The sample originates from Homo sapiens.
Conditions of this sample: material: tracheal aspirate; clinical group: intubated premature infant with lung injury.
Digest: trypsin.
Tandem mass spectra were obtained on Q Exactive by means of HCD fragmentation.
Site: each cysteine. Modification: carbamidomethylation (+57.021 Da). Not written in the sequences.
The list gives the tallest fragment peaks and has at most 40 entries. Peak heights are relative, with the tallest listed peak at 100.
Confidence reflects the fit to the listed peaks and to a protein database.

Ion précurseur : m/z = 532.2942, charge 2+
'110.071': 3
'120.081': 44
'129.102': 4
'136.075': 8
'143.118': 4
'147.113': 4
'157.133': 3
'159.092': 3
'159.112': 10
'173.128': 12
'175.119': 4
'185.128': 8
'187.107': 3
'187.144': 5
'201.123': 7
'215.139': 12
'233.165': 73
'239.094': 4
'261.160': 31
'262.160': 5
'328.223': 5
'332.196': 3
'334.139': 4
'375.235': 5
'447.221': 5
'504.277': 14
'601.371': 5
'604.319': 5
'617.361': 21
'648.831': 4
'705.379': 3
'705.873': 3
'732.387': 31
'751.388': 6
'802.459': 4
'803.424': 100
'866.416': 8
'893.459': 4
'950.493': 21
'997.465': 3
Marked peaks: y1 175.12, y3 375.24, y4 504.28, y5 617.36, y6 732.39, y7 803.42, y8 950.49, b2 261.16, b3 332.20, b4 447.22, a2 233.17, int LS-CO 173.13, int LS 201.12, int FAD 334.14, imm F 120.08
Candidates, best first: {"LFADIELSR": "80%", "LFADIEISR": "15%"}
The sequence fits with Ile and with Leu.
Neutral mass: 1062.574 Da